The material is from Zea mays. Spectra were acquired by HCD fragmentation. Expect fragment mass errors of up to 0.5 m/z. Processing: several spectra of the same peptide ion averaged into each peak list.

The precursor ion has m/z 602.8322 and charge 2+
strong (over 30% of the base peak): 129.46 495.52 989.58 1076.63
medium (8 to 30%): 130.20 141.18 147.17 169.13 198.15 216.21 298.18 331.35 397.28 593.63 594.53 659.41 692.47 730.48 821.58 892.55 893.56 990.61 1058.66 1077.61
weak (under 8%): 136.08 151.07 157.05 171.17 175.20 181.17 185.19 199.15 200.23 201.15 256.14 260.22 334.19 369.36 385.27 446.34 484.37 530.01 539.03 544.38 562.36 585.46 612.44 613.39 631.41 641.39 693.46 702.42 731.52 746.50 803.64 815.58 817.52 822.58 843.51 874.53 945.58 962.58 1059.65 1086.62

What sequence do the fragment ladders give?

With m/z 602.8322 and charge 2+, the precursor has a neutral mass of 1203.650 Da.

y ions in order from the C-terminus, measured from water plus a proton (19.018):
y1 147.17: +128.15 = K/Q
y2 260.22: +113.05 = L/I
y3 331.35: +71.13 = A
y4 446.34: +114.99 = D
y6 692.47: +246.13 = a gap (could be D + M, or F + V, or M(+15.99) + V, in either order)
y7 821.58: +129.11 = E
y8 892.55: +70.97 = A
y9 989.58: +97.03 = P
y10 1076.63: +87.05 = S
Between the last y ion and the whole peptide (MH+): 128.03 = K/Q

b ladder (N-terminus first), start = proton (1.007):
b2 216.21: +215.20 = a gap (could be K/Q + S, or N + T, in either order)
b? 612.44: +396.23 = a gap of unknown composition
b? 945.58: +333.14 = a gap (could be F + W, or M(+15.99) + W, in either order)
b? 1058.66: +113.08 = L/I
Taking water and the last b ion from MH+ leaves 127.99 = K/Q

Joining the ladders at b 612.44 and y 692.47: 99.25 = V
Joining the ladders at b 612.44 and y 446.34: 146.88 = F

Assigned peptide KSPAEVFDALK, theoretical mass 1203.650 Da. The masses do not tell L from I or K from Q, so that choice is not read from the ladders.

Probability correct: 99%
Matched peaks:
130.20,y1-NH3
147.17,y1
198.15,b2-H2O
216.21,b2
260.22,y2
331.35,y3
446.34,y4
495.52,y9^2
539.03,y10^2
612.44,b6
692.47,y6
693.46,y6 iso1
821.58,y7
822.58,y7 iso1
892.55,y8
893.56,y8 iso1
945.58,b9
989.58,y9
990.61,y9 iso1
1058.66,b10
1076.63,y10
1077.61,y10 iso1